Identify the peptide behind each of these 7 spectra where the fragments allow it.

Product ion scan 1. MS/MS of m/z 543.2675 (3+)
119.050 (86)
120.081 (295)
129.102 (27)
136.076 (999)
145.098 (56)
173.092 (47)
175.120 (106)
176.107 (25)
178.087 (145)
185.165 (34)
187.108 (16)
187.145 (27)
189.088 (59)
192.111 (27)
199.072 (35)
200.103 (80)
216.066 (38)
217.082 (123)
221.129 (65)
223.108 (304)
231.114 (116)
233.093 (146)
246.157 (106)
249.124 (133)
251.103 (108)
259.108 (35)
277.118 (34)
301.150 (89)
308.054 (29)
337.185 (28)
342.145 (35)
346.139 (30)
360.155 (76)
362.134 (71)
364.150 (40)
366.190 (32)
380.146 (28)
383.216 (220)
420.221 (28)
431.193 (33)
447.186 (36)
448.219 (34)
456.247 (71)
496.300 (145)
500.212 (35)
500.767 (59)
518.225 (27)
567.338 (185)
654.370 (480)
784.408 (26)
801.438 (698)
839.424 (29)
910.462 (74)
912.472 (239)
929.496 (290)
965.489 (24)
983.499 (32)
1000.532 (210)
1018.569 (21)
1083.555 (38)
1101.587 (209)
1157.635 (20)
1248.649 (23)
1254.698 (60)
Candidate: YSEFTAQFSALHAR, firm
Theoretical neutral mass: 1626.7791 Da
Order not fixed by the main ion series: Y1-S2
Peak labels:
119.050 (86) "unknown"
120.081 (295) "imm. F"
129.102 (27) "unknown"
136.076 (999) "imm. Y"
145.098 (56) "int. TA-CO"
173.092 (47) "int. TA"
175.120 (106) "y1"
176.107 (25) "unknown"
178.087 (145) "unknown"
185.165 (34) "unknown"
187.108 (16) "unknown"
187.145 (27) "unknown"
189.088 (59) "int. SE-CO"
192.111 (27) "y3^2"
199.072 (35) "int. SE-H2O"
200.103 (80) "int. AQ"
216.066 (38) "unknown"
217.082 (123) "int. SE"
221.129 (65) "int. FT-CO"
223.108 (304) "a2"
231.114 (116) "int. FT-H2O"
233.093 (146) "b2-H2O"
246.157 (106) "y2"
249.124 (133) "int. FT"
251.103 (108) "b2"
259.108 (35) "int. EF-H2O"
277.118 (34) "int. EF"
301.150 (89) "int. TAQ"
308.054 (29) "unknown"
337.185 (28) "unknown"
342.145 (35) "unknown"
346.139 (30) "int. SEF-H2O"
360.155 (76) "unknown"
362.134 (71) "b3-H2O"
364.150 (40) "int. SEF"
366.190 (32) "y3-NH3"
380.146 (28) "b3"
383.216 (220) "y3"
420.221 (28) "unknown"
431.193 (33) "unknown"
447.186 (36) "unknown"
448.219 (34) "int. FTAQ"
456.247 (71) "y8-H2O^2"
496.300 (145) "y4"
500.212 (35) "unknown"
500.767 (59) "y9^2"
518.225 (27) "unknown"
567.338 (185) "y5"
654.370 (480) "y6"
784.408 (26) "y7-NH3"
801.438 (698) "y7"
839.424 (29) "unknown"
910.462 (74) "unknown"
912.472 (239) "y8-NH3"
929.496 (290) "y8"
965.489 (24) "unknown"
983.499 (32) "y9-NH3"
1000.532 (210) "y9"
1018.569 (21) "unknown"
1083.555 (38) "unknown"
1101.587 (209) "y10"
1157.635 (20) "unknown"
1248.649 (23) "y11"
1254.698 (60) "unknown"

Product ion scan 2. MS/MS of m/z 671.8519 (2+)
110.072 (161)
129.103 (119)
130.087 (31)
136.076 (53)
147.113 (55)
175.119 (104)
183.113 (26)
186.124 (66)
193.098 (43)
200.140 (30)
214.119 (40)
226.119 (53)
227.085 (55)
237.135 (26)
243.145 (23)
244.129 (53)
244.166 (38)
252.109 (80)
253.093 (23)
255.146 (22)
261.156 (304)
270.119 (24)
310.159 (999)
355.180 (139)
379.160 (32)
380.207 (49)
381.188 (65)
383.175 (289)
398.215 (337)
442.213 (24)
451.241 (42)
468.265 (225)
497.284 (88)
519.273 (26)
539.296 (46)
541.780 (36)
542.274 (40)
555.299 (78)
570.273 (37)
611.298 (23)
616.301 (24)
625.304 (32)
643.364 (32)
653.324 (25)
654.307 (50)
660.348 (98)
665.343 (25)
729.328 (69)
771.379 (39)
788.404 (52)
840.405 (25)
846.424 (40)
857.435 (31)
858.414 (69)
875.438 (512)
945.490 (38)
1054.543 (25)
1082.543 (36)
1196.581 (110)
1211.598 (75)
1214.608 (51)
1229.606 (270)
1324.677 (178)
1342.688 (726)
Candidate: LK[+226.0776]SQYVHNK, good
Theoretical neutral mass: 1341.6863 Da
Order not fixed by the main ion series: none
Peak labels:
110.072 (161) "imm. H"
129.103 (119) "y1-H2O"
130.087 (31) "y1-NH3"
136.076 (53) "imm. Y"
147.113 (55) "y1"
175.119 (104) "unknown"
183.113 (26) "unknown"
186.124 (66) "unknown"
193.098 (43) "unknown"
200.140 (30) "unknown"
214.119 (40) "unknown"
226.119 (53) "unknown"
227.085 (55) "unknown"
237.135 (26) "int. VH"
243.145 (23) "y2-H2O"
244.129 (53) "y2-NH3"
244.166 (38) "unknown"
252.109 (80) "int. HN"
253.093 (23) "unknown"
255.146 (22) "unknown"
261.156 (304) "y2"
270.119 (24) "unknown"
310.159 (999) "unknown"
355.180 (139) "unknown"
379.160 (32) "int. SQY"
380.207 (49) "y3-H2O"
381.188 (65) "y3-NH3"
383.175 (289) "unknown"
398.215 (337) "y3"
442.213 (24) "int. K[+226.0776]S"
451.241 (42) "b2-NH3"
468.265 (225) "b2"
497.284 (88) "y4"
519.273 (26) "unknown"
539.296 (46) "unknown"
541.780 (36) "b7^2"
542.274 (40) "unknown"
555.299 (78) "b3"
570.273 (37) "int. K[+226.0776]SQ"
611.298 (23) "unknown"
616.301 (24) "unknown"
625.304 (32) "unknown"
643.364 (32) "unknown"
653.324 (25) "unknown"
654.307 (50) "unknown"
660.348 (98) "y5"
665.343 (25) "b4-H2O"
729.328 (69) "unknown"
771.379 (39) "y6-NH3"
788.404 (52) "y6"
840.405 (25) "unknown"
846.424 (40) "b5"
857.435 (31) "y7-H2O"
858.414 (69) "y7-NH3"
875.438 (512) "y7"
945.490 (38) "b6"
1054.543 (25) "unknown"
1082.543 (36) "b7"
1196.581 (110) "b8"
1211.598 (75) "y8-H2O"
1214.608 (51) "unknown"
1229.606 (270) "y8"
1324.677 (178) "unknown"
1342.688 (726) "precursor"

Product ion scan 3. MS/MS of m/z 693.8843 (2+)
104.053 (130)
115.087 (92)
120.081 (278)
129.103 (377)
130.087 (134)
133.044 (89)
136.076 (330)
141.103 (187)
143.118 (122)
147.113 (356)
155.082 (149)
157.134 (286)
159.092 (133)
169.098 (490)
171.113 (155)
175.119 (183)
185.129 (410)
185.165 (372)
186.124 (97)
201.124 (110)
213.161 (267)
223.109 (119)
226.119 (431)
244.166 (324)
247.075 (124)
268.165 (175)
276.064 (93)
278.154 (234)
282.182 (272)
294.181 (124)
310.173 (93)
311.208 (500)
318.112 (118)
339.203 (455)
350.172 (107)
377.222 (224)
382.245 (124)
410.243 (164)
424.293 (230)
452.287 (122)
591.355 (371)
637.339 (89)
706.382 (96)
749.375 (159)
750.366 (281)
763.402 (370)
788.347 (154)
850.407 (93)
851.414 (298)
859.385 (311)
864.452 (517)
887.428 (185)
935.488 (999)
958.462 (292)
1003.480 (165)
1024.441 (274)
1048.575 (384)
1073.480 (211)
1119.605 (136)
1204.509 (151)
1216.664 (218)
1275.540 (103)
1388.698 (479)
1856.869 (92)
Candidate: IGPALATGN[+0.9840]TIVMK, firm
Theoretical neutral mass: 1385.7588 Da
Order not fixed by the main ion series: T10-I11
Peak labels:
104.053 (130) "imm. M"
115.087 (92) "unknown"
120.081 (278) "unknown"
129.103 (377) "y1-H2O"
130.087 (134) "y1-NH3"
133.044 (89) "unknown"
136.076 (330) "unknown"
141.103 (187) "unknown"
143.118 (122) "a2"
147.113 (356) "y1"
155.082 (149) "unknown"
157.134 (286) "unknown"
159.092 (133) "unknown"
169.098 (490) "unknown"
171.113 (155) "b2"
175.119 (183) "unknown"
185.129 (410) "unknown"
185.165 (372) "unknown"
186.124 (97) "unknown"
201.124 (110) "unknown"
213.161 (267) "unknown"
223.109 (119) "unknown"
226.119 (431) "int. GPA"
244.166 (324) "unknown"
247.075 (124) "unknown"
268.165 (175) "b3"
276.064 (93) "unknown"
278.154 (234) "y2"
282.182 (272) "int. PAL"
294.181 (124) "unknown"
310.173 (93) "unknown"
311.208 (500) "a4"
318.112 (118) "unknown"
339.203 (455) "b4"
350.172 (107) "unknown"
377.222 (224) "y3"
382.245 (124) "unknown"
410.243 (164) "unknown"
424.293 (230) "a5"
452.287 (122) "b5"
591.355 (371) "y5"
637.339 (89) "y13^2"
706.382 (96) "y6"
749.375 (159) "unknown"
750.366 (281) "unknown"
763.402 (370) "y7"
788.347 (154) "unknown"
850.407 (93) "unknown"
851.414 (298) "unknown"
859.385 (311) "unknown"
864.452 (517) "y8"
887.428 (185) "unknown"
935.488 (999) "y9"
958.462 (292) "unknown"
1003.480 (165) "unknown"
1024.441 (274) "unknown"
1048.575 (384) "y10"
1073.480 (211) "unknown"
1119.605 (136) "y11"
1204.509 (151) "unknown"
1216.664 (218) "y12"
1275.540 (103) "unknown"
1388.698 (479) "unknown"
1856.869 (92) "unknown"

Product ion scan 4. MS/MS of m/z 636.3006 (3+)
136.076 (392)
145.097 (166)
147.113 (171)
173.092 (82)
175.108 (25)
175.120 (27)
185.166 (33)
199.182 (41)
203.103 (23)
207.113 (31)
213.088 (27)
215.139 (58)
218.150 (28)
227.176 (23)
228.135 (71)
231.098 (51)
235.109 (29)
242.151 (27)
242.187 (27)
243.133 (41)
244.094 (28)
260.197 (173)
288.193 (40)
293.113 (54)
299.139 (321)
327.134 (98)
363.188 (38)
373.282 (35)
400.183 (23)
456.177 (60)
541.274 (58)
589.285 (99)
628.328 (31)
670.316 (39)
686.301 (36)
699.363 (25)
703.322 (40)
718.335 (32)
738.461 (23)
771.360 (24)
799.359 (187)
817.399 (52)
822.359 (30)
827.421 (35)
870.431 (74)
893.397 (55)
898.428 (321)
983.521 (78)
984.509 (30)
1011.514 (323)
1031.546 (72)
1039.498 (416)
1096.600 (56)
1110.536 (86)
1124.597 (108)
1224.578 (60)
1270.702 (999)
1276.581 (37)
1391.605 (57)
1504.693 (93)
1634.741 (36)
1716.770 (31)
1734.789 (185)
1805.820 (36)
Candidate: TATEIDFEFKNPESEK plus a sodium ion in place of a proton (+21.982 Da), site not determined, good
Peak labels:
136.076 (392) "unknown"
145.097 (166) "a2"
147.113 (171) "y1"
173.092 (82) "b2"
175.108 (25) "unknown"
175.120 (27) "unknown"
185.166 (33) "unknown"
199.182 (41) "unknown"
203.103 (23) "unknown"
207.113 (31) "unknown"
213.088 (27) "unknown"
215.139 (58) "unknown"
218.150 (28) "unknown"
227.176 (23) "unknown"
228.135 (71) "unknown"
231.098 (51) "unknown"
235.109 (29) "unknown"
242.151 (27) "unknown"
242.187 (27) "unknown"
243.133 (41) "unknown"
244.094 (28) "unknown"
260.197 (173) "unknown"
288.193 (40) "unknown"
293.113 (54) "unknown"
299.139 (321) "unknown"
327.134 (98) "unknown"
363.188 (38) "y3"
373.282 (35) "unknown"
400.183 (23) "unknown"
456.177 (60) "unknown"
541.274 (58) "unknown"
589.285 (99) "y5"
628.328 (31) "unknown"
670.316 (39) "unknown"
686.301 (36) "y6-NH3"
699.363 (25) "unknown"
703.322 (40) "y6"
718.335 (32) "unknown"
738.461 (23) "unknown"
771.360 (24) "unknown"
799.359 (187) "unknown"
817.399 (52) "unknown"
822.359 (30) "unknown"
827.421 (35) "unknown"
870.431 (74) "unknown"
893.397 (55) "unknown"
898.428 (321) "unknown"
983.521 (78) "unknown"
984.509 (30) "unknown"
1011.514 (323) "unknown"
1031.546 (72) "unknown"
1039.498 (416) "unknown"
1096.600 (56) "unknown"
1110.536 (86) "unknown"
1124.597 (108) "unknown"
1224.578 (60) "unknown"
1270.702 (999) "unknown"
1276.581 (37) "y10"
1391.605 (57) "y11"
1504.693 (93) "y12"
1634.741 (36) "unknown"
1716.770 (31) "y14-H2O"
1734.789 (185) "y14"
1805.820 (36) "y15"

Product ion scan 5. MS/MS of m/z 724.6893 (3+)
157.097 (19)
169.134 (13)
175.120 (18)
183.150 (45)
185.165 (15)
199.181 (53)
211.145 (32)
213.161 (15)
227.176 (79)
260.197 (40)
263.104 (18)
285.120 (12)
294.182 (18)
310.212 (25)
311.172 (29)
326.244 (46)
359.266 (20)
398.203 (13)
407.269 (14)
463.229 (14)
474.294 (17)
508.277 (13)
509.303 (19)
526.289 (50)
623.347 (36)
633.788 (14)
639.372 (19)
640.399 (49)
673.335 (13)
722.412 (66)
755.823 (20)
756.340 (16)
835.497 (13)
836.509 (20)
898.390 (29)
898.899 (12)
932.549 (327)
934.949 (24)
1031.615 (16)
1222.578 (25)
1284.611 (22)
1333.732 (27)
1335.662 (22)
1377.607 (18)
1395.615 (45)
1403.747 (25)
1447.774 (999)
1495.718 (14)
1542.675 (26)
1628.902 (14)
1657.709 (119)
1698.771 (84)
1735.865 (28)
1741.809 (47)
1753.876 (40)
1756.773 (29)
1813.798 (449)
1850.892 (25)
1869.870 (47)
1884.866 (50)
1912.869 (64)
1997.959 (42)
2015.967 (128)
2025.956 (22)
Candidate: no peptide assigned

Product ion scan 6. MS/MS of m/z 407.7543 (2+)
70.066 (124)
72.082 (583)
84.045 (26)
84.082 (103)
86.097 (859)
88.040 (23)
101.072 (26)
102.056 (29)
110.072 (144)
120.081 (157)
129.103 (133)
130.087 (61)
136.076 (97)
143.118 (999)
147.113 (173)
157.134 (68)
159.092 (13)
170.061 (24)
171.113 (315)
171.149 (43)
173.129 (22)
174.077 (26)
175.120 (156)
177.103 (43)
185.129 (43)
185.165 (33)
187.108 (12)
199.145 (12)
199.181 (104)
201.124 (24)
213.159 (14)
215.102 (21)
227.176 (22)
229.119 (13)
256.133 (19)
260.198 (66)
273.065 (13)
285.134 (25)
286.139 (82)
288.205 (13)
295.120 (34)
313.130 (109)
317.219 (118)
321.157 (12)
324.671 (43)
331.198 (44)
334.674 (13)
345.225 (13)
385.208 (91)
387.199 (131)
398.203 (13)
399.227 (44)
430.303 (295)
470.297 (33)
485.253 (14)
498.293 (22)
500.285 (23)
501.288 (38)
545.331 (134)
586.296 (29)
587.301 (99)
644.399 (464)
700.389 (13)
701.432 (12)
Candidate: AVVDLGLK, firm
Theoretical neutral mass: 813.4960 Da
Order not fixed by the main ion series: A1-V2
Peak labels:
70.066 (124) "unknown"
72.082 (583) "imm. V"
84.045 (26) "unknown"
84.082 (103) "imm. K-NH3"
86.097 (859) "imm. L/I"
88.040 (23) "imm. D"
101.072 (26) "unknown"
102.056 (29) "unknown"
110.072 (144) "unknown"
120.081 (157) "unknown"
129.103 (133) "y1-H2O"
130.087 (61) "y1-NH3"
136.076 (97) "unknown"
143.118 (999) "a2"
147.113 (173) "y1"
157.134 (68) "unknown"
159.092 (13) "unknown"
170.061 (24) "unknown"
171.113 (315) "b2"
171.149 (43) "int. VV-CO"
173.129 (22) "unknown"
174.077 (26) "unknown"
175.120 (156) "unknown"
177.103 (43) "unknown"
185.129 (43) "unknown"
185.165 (33) "unknown"
187.108 (12) "int. VD-CO"
199.145 (12) "int. VV"
199.181 (104) "unknown"
201.124 (24) "int. DL-CO"
213.159 (14) "unknown"
215.102 (21) "int. VD"
227.176 (22) "unknown"
229.119 (13) "int. DL"
256.133 (19) "unknown"
260.198 (66) "y2"
273.065 (13) "unknown"
285.134 (25) "unknown"
286.139 (82) "int. DLG"
288.205 (13) "unknown"
295.120 (34) "unknown"
313.130 (109) "unknown"
317.219 (118) "y3"
321.157 (12) "unknown"
324.671 (43) "unknown"
331.198 (44) "unknown"
334.674 (13) "unknown"
345.225 (13) "unknown"
385.208 (91) "b4"
387.199 (131) "unknown"
398.203 (13) "unknown"
399.227 (44) "int. DLGL"
430.303 (295) "y4"
470.297 (33) "a5"
485.253 (14) "unknown"
498.293 (22) "b5"
500.285 (23) "unknown"
501.288 (38) "unknown"
545.331 (134) "y5"
586.296 (29) "unknown"
587.301 (99) "unknown"
644.399 (464) "y6"
700.389 (13) "unknown"
701.432 (12) "unknown"

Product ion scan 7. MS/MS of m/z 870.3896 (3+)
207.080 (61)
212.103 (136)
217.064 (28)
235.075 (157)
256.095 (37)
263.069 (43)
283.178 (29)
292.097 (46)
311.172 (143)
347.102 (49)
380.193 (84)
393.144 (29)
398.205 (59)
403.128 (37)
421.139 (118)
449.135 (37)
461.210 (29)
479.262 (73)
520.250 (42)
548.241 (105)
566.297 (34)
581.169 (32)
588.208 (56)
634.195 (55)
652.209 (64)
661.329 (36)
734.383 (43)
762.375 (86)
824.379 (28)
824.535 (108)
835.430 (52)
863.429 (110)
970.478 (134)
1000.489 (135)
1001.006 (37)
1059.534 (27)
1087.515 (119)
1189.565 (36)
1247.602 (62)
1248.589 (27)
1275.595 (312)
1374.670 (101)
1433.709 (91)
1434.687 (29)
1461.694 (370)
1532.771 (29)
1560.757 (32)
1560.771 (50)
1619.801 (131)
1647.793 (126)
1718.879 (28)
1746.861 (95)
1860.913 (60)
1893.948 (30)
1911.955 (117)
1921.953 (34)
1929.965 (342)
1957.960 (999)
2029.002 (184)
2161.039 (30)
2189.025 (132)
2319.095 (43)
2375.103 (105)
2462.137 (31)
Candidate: M[+15.9949]SGEC[+57.0215]APNVSVSVSTSHTTISGGGS[+27.9949]R, fair
Peak labels:
207.080 (61) "a2"
212.103 (136) "int. PN"
217.064 (28) "b2-H2O"
235.075 (157) "b2"
256.095 (37) "unknown"
263.069 (43) "unknown"
283.178 (29) "unknown"
292.097 (46) "b3"
311.172 (143) "int. PNV"
347.102 (49) "int. GEC[+57.0215]"
380.193 (84) "unknown"
393.144 (29) "a4"
398.205 (59) "int. PNVS"
403.128 (37) "b4-H2O"
421.139 (118) "b4"
449.135 (37) "unknown"
461.210 (29) "y5"
479.262 (73) "unknown"
520.250 (42) "unknown"
548.241 (105) "y6"
566.297 (34) "unknown"
581.169 (32) "b5"
588.208 (56) "b6-CH4SO"
634.195 (55) "b6-H2O"
652.209 (64) "b6"
661.329 (36) "y7"
734.383 (43) "unknown"
762.375 (86) "y8"
824.379 (28) "unknown"
824.535 (108) "unknown"
835.430 (52) "unknown"
863.429 (110) "y9"
970.478 (134) "y20-H2O^2"
1000.489 (135) "y10"
1001.006 (37) "unknown"
1059.534 (27) "unknown"
1087.515 (119) "y11"
1189.565 (36) "unknown"
1247.602 (62) "unknown"
1248.589 (27) "unknown"
1275.595 (312) "y13"
1374.670 (101) "y14"
1433.709 (91) "unknown"
1434.687 (29) "unknown"
1461.694 (370) "y15"
1532.771 (29) "unknown"
1560.757 (32) "y16"
1560.771 (50) "unknown"
1619.801 (131) "unknown"
1647.793 (126) "y17"
1718.879 (28) "unknown"
1746.861 (95) "y18"
1860.913 (60) "y19"
1893.948 (30) "unknown"
1911.955 (117) "unknown"
1921.953 (34) "unknown"
1929.965 (342) "unknown"
1957.960 (999) "y20"
2029.002 (184) "y21"
2161.039 (30) "unknown"
2189.025 (132) "y22"
2319.095 (43) "unknown"
2375.103 (105) "y24"
2462.137 (31) "y25"

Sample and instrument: This sample is of Sordaria macrospora origin. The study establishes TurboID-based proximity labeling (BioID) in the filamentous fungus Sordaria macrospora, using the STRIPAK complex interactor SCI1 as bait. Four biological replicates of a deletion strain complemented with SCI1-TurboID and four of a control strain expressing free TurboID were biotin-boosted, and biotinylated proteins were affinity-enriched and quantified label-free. The protease here was trypsin. Recorded on Q Exactive HF. Multiply charged fragments may be listed at their singly charged m/z, since the data were charge-deconvoluted.